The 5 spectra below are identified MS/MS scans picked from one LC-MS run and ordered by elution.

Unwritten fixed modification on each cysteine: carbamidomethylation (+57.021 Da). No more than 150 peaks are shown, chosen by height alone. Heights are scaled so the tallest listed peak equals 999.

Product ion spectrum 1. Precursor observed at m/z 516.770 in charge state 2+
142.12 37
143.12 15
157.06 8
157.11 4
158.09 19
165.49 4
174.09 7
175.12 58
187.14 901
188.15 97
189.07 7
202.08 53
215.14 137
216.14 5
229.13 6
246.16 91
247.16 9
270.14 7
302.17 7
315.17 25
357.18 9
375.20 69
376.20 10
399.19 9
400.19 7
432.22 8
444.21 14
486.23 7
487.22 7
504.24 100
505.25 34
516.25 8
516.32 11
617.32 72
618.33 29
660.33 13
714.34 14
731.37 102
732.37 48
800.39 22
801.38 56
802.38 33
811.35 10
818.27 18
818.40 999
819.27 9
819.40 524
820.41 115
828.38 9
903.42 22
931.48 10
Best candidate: TISNLEEAR (0.99)
Elemental formula: C42H73N13O17; Matched intensity: 95%; Taxon: Bdellovibrio bacteriovorus; Order not fixed by the main ion series: none
Peak labels: 175.12: y1+, 246.16: y2+, 375.20: y3+, 504.24: y4+, 617.32: y5+, 731.37: y6+, 818.40: y7+, 931.48: y8+, 215.14: b2+, 302.17: b3+, 157.11: y1-H2O+, 158.09: y1-NH3+, 229.13: y2-NH3+, 486.23: y4-H2O+, 714.34: y6-NH3+, 357.18: y6-H2O++, 800.39: y7-H2O+, 801.38: y7-NH3+, 399.19: b4-NH3+, 187.14: a2+, 174.09: SN-CO internal, 202.08: SN internal, 315.17: ISN internal, 444.21: SNLE internal, 188.15: a2+ M+1, 216.14: b2+ M+1, 247.16: y2+ M+1, 376.20: y3+ M+1, 505.25: y4+ M+1, 618.33: y5+ M+1, 732.37: y6+ M+1, 802.38: y7-NH3+ M+1, 819.40: y7+ M+1, 820.41: y7+ M+2

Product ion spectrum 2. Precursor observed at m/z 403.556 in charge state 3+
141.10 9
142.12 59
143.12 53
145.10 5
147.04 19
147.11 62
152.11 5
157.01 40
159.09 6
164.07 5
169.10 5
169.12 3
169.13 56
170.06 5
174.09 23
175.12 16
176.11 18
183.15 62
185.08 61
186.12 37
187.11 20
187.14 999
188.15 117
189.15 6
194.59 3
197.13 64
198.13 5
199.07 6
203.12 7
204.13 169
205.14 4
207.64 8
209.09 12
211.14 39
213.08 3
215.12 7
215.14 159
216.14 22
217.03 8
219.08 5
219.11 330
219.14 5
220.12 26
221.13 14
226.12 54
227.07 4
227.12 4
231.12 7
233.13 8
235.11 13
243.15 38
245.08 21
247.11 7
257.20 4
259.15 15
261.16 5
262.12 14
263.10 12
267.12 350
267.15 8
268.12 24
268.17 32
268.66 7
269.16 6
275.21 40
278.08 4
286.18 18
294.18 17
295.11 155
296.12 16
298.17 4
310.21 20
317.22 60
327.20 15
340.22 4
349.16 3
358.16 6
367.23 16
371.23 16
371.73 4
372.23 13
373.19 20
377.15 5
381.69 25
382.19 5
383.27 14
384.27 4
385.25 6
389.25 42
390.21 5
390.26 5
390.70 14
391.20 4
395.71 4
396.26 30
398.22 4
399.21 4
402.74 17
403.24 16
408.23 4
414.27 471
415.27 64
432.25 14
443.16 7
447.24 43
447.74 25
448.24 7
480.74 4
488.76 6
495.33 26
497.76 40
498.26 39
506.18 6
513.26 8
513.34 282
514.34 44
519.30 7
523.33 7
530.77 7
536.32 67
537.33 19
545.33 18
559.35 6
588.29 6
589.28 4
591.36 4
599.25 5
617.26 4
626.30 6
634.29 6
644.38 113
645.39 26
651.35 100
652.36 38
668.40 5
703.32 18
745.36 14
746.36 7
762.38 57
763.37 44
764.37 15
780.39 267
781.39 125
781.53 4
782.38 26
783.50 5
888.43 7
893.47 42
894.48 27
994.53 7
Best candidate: TITLEDFNKK (0.99)
Elemental formula: C54H89N13O18; Matched intensity: 43%; Taxon: Bdellovibrio bacteriovorus; Order not fixed by the main ion series: T1-I2
Peak labels: 147.11: y1+, 275.21: y2+, 389.25: y3+, 536.32: y4+, 268.66: y4++, 651.35: y5+, 780.39: y6+, 390.70: y6++, 893.47: y7+, 447.24: y7++, 497.76: y8++, 215.14: b2+, 257.20: y2-H2O+, 372.23: y3-NH3+, 519.30: y4-NH3+, 762.38: y6-H2O+, 763.37: y6-NH3+, 381.69: y6-H2O++, 488.76: y8-H2O++, 197.13: b2-H2O+, 298.17: b3-H2O+, 187.14: a2+, 227.07: ED-H2O internal, 235.11: DF-CO internal, 245.08: ED internal, 262.12: FN internal, 263.10: DF internal, 358.16: LED internal, 390.21: FNK internal, 188.15: a2+ M+1, 189.15: a2+ M+2, 198.13: b2-H2O+ M+1, 216.14: b2+ M+1, 382.19: y6-H2O++ M+1, 390.26: y3+ M+1, 391.20: y6++ M+1, 447.74: y7++ M+1, 448.24: y7++ M+2, 498.26: y8++ M+1, 537.33: y4+ M+1, 764.37: y6-NH3+ M+1, 781.39: y6+ M+1, 894.48: y7+ M+1
Probably co-isolated: YMVPIGK [z=2] - 204.13: y2+, 295.11: b2+, 317.22: y3+, 414.27: y4+, 513.34: y5+, 644.38: y6+

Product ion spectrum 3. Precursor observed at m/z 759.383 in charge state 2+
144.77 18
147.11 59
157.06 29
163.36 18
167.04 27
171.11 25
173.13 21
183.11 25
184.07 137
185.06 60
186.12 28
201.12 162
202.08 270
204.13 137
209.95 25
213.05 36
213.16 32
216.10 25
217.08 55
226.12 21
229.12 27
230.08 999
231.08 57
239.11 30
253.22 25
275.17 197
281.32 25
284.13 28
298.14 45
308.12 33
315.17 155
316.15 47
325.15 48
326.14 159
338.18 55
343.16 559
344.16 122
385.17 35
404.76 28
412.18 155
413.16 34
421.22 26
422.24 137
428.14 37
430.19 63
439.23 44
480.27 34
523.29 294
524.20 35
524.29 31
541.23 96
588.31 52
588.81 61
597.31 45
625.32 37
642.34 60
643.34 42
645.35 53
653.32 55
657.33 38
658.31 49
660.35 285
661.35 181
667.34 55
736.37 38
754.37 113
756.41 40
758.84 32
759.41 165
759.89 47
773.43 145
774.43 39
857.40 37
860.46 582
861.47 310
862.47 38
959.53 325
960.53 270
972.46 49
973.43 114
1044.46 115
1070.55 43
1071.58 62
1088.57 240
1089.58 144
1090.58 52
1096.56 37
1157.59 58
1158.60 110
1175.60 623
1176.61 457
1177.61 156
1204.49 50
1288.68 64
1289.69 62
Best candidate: NDLSEVSLHTFAGK (0.99)
Elemental formula: C66H104N18O23; Matched intensity: 81%; Taxon: Bdellovibrio bacteriovorus; Order not fixed by the main ion series: N1-D2
Peak labels: 147.11: y1+, 204.13: y2+, 275.17: y3+, 422.24: y4+, 523.29: y5+, 660.35: y6+, 773.43: y7+, 860.46: y8+, 959.53: y9+, 480.27: y9++, 1088.57: y10+, 1175.60: y11+, 588.31: y11++, 1288.68: y12+, 230.08: b2+, 343.16: b3+, 430.19: b4+, 658.31: b6+, 186.12: y2-H2O+, 642.34: y6-H2O+, 756.41: y7-NH3+, 1070.55: y10-H2O+, 1157.59: y11-H2O+, 213.05: b2-NH3+, 325.15: b3-H2O+, 326.14: b3-NH3+, 412.18: b4-H2O+, 413.16: b4-NH3+, 541.23: b5-H2O+, 202.08: a2+, 315.17: a3+, 173.13: LS-CO internal, 183.11: LS-H2O internal, 201.12: LS internal, 217.08: SE internal, 229.12: DL internal, 239.11: HT internal, 298.14: DLS-H2O internal, 316.15: DLS internal, 338.18: SLH internal, 439.23: SLHT internal, 231.08: b2+ M+1, 344.16: b3+ M+1, 524.29: y5+ M+1, 588.81: y11++ M+1, 643.34: y6-H2O+ M+1, 661.35: y6+ M+1, 774.43: y7+ M+1, 861.47: y8+ M+1, 862.47: y8+ M+2, 960.53: y9+ M+1, 1089.58: y10+ M+1, 1090.58: y10+ M+2, 1176.61: y11+ M+1, 1177.61: y11+ M+2, 1289.69: y12+ M+1

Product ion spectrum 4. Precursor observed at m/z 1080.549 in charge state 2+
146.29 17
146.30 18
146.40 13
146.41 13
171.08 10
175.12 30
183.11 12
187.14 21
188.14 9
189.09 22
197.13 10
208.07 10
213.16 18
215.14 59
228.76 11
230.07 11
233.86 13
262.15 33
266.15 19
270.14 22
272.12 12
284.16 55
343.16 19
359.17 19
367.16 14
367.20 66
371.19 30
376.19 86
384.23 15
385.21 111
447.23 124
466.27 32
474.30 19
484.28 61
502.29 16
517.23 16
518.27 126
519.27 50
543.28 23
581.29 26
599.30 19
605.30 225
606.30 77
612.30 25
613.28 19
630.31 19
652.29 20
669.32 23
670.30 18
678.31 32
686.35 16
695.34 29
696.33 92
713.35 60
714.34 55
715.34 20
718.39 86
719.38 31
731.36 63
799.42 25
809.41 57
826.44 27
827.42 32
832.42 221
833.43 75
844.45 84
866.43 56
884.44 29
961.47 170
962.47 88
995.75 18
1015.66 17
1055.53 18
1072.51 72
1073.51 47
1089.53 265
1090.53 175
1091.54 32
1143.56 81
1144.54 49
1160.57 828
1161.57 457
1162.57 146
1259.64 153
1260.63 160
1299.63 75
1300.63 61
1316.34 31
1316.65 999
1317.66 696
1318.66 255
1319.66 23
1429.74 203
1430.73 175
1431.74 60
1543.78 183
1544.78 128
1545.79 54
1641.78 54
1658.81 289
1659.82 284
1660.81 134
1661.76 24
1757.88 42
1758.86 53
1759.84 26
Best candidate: LTSTVDNLGVAQENLSAANSR (0.99)
Elemental formula: C88H150N28O35; Matched intensity: 88%; Order not fixed by the main ion series: L1-T2, S3-T4
Peak labels: 175.12: y1+, 262.15: y2+, 376.19: y3+, 447.23: y4+, 518.27: y5+, 605.30: y6+, 718.39: y7+, 832.42: y8+, 961.47: y9+, 1089.53: y10+, 1160.57: y11+, 1259.64: y12+, 1316.65: y13+, 1429.74: y14+, 1543.78: y15+, 1658.81: y16+, 1757.88: y17+, 215.14: b2+, 502.29: b5+, 731.36: b7+, 844.45: b8+, 359.17: y3-NH3+, 1072.51: y10-NH3+, 1299.63: y13-NH3+, 1641.78: y16-NH3+, 197.13: b2-H2O+, 284.16: b3-H2O+, 385.21: b4-H2O+, 484.28: b5-H2O+, 599.30: b6-H2O+, 713.35: b7-H2O+, 714.34: b7-NH3+, 826.44: b8-H2O+, 827.42: b8-NH3+, 884.44: b9-NH3+, 187.14: a2+, 474.30: a5+, 171.08: TS-H2O internal, 189.09: TS internal, 230.07: DN internal, 343.16: DNL internal, 384.23: NLGV internal, 519.27: y5+ M+1, 606.30: y6+ M+1, 715.34: b7-NH3+ M+1, 719.38: y7+ M+1, 833.43: y8+ M+1, 962.47: y9+ M+1, 1073.51: y10-NH3+ M+1, 1090.53: y10+ M+1, 1161.57: y11+ M+1, 1162.57: y11+ M+2, 1260.63: y12+ M+1, 1300.63: y13-NH3+ M+1, 1317.66: y13+ M+1, 1318.66: y13+ M+2, 1319.66: y13+ M+3, 1430.73: y14+ M+1, 1431.74: y14+ M+2, 1544.78: y15+ M+1, 1545.79: y15+ M+2, 1659.82: y16+ M+1, 1660.81: y16+ M+2

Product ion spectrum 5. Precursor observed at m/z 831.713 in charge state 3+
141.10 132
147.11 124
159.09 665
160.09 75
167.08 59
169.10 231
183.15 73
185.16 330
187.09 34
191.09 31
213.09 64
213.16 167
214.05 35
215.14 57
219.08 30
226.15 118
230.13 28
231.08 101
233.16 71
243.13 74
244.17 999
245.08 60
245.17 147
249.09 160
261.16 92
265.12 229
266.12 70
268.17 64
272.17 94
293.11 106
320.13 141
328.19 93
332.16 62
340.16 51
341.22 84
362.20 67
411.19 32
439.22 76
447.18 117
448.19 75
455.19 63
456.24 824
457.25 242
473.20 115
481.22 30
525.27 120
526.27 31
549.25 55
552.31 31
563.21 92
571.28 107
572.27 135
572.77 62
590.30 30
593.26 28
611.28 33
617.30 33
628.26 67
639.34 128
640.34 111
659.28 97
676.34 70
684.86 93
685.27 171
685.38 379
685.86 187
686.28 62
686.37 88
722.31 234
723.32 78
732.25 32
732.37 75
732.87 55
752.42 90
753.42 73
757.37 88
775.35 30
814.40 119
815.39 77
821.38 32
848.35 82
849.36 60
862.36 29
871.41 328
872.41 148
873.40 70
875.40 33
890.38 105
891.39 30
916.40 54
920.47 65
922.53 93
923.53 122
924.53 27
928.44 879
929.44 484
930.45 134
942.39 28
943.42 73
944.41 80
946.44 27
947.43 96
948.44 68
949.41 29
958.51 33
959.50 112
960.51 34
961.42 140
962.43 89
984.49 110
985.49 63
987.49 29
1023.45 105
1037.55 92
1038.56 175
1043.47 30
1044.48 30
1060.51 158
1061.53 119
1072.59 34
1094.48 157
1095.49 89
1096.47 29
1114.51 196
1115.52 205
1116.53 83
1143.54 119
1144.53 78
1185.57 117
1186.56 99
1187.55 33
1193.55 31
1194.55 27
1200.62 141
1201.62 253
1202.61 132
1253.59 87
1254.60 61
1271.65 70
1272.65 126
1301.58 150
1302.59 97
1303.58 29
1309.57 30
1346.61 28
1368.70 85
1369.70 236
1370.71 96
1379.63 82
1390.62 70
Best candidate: LVDEGNFDAVTM[Oxidation]AWGGGSVDPDPK (0.99)
Elemental formula: C108H161N27O39S; Matched intensity: 48%; Order not fixed by the main ion series: L1-V2, E4-F7, T11-M12, S18-V19, P21-D22
Peak labels: 147.11: y1+, 244.17: y2+, 456.24: y4+, 571.28: y5+, 757.37: y7+, 814.40: y8+, 871.41: y9+, 928.44: y10+, 1114.51: y11+, 1185.57: y12+, 213.16: b2+, 328.19: b3+, 775.35: b7+, 890.38: b8+, 961.42: b9+, 1060.51: b10+, 1379.63: b13+, 226.15: y2-H2O+, 549.25: y11-NH3++, 439.22: b4-H2O+, 611.28: b6-NH3+, 943.42: b9-H2O+, 944.41: b9-NH3+, 1043.47: b10-NH3+, 1143.54: b11-H2O+, 185.16: a2+, 191.09: M[Oxidation]A-CO internal, 213.09: DP internal, 219.08: M[Oxidation]A internal, 231.08: TM[Oxidation]-H2O internal, 245.08: DE internal, 249.09: TM[Oxidation] internal, 320.13: TM[Oxidation]A internal, 159.09: immonium W, 160.09: immonium W M+1, 245.17: y2+ M+1, 457.25: y4+ M+1, 929.44: y10+ M+1, 930.45: y10+ M+2, 962.43: b9+ M+1, 1115.52: y11+ M+1, 1116.53: y11+ M+2, 1144.53: b11-H2O+ M+1
Probably co-isolated: YEPAYDGLISLYEK [z=2] - 293.11: b2+, 639.34: y5+, 752.42: y6+, 922.53: y8+, 1037.55: y9+, 1200.62: y10+, 1271.65: y11+, 1368.70: y12+

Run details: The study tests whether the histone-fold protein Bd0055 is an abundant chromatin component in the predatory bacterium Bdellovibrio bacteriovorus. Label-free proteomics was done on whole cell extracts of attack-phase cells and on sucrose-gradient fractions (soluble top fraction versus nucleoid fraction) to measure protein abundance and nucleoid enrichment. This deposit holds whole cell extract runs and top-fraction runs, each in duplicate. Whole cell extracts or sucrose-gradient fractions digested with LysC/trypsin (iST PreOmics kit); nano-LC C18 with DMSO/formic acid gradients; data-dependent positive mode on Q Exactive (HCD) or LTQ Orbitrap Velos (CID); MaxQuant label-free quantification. Sample details: organism: Bdellovibrio bacteriovorus; material: cells; extract: whole cell extract; method: Q Exactive, HCD, 120 min gradient. Protein cleavage by trypsin. Fragmentation: HCD.